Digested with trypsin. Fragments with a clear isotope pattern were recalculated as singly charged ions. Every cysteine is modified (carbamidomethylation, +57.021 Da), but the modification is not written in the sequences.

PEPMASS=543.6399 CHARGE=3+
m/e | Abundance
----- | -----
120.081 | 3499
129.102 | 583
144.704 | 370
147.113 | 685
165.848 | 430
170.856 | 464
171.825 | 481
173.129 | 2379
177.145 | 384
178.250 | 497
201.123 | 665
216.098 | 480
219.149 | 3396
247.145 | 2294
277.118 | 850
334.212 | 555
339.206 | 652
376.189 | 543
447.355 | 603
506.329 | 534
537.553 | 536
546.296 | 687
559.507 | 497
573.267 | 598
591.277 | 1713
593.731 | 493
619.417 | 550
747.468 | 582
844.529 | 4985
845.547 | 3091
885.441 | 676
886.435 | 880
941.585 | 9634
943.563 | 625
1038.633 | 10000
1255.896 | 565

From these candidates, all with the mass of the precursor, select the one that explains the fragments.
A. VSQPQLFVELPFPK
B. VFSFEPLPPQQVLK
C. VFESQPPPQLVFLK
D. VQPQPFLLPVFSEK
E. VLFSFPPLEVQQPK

Answer C: VFESQPPPQLVFLK.

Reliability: 99%
Ion assignments: 120.081 Imm-F; 129.102 y1-H2O; 147.113 y1; 216.098 int(SQ); 219.149 a2; 247.145 b2; 277.118 int(FE); 376.189 b3; 506.329 y4; 573.267 b5-H2O; 591.277 b5; 619.417 y5; 747.468 y6; 844.529 y7; 941.585 y8; 1038.633 y9